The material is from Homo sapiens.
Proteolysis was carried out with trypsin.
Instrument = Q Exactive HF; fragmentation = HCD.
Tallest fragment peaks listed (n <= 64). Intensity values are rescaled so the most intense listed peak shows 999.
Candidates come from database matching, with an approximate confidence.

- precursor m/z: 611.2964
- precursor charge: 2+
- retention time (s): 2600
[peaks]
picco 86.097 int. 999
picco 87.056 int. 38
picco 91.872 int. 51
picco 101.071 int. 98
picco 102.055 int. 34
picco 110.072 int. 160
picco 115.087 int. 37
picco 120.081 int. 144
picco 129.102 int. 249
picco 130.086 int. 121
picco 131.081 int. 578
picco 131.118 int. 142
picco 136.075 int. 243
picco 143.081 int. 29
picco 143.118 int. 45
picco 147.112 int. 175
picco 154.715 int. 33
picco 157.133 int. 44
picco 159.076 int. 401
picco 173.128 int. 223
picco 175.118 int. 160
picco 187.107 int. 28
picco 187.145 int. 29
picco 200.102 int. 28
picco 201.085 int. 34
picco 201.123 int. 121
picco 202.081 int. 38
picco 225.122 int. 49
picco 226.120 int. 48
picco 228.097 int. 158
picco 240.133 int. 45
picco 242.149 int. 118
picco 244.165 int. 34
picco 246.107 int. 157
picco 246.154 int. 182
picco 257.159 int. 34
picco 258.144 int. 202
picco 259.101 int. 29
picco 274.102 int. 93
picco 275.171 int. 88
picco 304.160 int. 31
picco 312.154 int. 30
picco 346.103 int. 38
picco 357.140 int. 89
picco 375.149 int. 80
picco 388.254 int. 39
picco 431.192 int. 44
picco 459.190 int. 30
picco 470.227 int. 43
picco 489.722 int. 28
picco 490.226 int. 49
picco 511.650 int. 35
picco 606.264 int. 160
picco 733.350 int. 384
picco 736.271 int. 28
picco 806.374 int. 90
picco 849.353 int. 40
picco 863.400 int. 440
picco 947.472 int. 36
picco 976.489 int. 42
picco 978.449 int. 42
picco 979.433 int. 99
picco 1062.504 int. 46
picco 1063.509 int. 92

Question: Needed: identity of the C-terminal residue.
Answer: That is arginine (R).

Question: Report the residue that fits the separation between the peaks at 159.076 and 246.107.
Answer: gap=87.031; residue=serine (S); residue mass=87.032

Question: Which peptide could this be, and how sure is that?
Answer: SASIGSLC(+71.04)ADAR (confidence 0.99)

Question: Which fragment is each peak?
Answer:
immonium L/I: 86.10
a2: 131.08
y8: 863.40
b2: 159.08
SI-CO internal: 173.13
SIG internal: 258.14
y2: 246.15
y1: 175.12
y5: 606.26
b3-H2O: 228.10
b3: 246.11
SI internal: 201.12
y10: 1063.51
y7: 806.37
SIG-H2O internal: 240.13
y9: 976.49